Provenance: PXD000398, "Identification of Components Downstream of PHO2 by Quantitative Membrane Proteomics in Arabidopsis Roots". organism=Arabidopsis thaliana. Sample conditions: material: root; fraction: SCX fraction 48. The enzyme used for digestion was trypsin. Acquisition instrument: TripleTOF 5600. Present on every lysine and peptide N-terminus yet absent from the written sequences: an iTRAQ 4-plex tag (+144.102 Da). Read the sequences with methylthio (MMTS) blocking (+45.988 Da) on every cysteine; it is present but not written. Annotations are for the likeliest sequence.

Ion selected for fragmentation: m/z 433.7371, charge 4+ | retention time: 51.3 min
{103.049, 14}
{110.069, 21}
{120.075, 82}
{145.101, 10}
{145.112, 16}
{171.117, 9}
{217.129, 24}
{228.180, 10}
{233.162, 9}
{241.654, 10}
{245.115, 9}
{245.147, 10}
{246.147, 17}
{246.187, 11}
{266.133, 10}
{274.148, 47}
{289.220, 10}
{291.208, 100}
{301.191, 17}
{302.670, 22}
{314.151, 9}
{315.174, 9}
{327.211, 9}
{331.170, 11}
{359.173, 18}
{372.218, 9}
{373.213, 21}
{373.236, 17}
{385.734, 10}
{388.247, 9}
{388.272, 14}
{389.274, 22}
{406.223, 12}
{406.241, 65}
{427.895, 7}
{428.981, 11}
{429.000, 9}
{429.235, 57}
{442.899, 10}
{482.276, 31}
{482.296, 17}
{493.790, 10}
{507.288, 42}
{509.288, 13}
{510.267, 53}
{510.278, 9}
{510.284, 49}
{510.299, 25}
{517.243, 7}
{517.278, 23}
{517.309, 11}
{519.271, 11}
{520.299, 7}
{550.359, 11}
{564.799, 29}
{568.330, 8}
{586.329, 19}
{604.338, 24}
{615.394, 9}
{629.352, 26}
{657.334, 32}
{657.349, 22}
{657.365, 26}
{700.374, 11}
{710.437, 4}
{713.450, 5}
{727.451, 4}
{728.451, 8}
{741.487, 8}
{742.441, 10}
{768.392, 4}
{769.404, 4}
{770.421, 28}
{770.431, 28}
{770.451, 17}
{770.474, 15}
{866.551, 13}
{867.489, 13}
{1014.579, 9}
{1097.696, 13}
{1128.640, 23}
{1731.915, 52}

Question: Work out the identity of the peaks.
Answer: 406.241 = y2, 507.288 = y3, 604.338 = y4, 302.670 = y4(2+), 274.148 = b1, 373.213 = b2, 510.278 = b3, 657.349 = b4, 770.431 = b5, 867.489 = b6, 564.799 = b8(2+), 245.147 = y3-H2O(2+), 586.329 = y4-H2O, 700.374 = y5-H2O, 482.276 = a3, 629.352 = a4, 429.235 = precursor-H2O(4+), 1731.915 = precursor, 359.173 = internal-PFN, 110.069 = H immonium

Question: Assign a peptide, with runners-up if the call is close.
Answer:
1) EVHFLPFNPTDK 99%

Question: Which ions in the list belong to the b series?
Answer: b1, b2, b3, b4, b5, b6 and b8.

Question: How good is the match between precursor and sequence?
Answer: We calculate m/z 433.7382, so the error is -2.4 ppm.

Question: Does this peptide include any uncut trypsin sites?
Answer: Zero.

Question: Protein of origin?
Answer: ATPase 4, plasma membrane-type (AHA4, Q9SU58), residues 402 to 413; the same sequence is also encoded elsewhere (other genes: 1).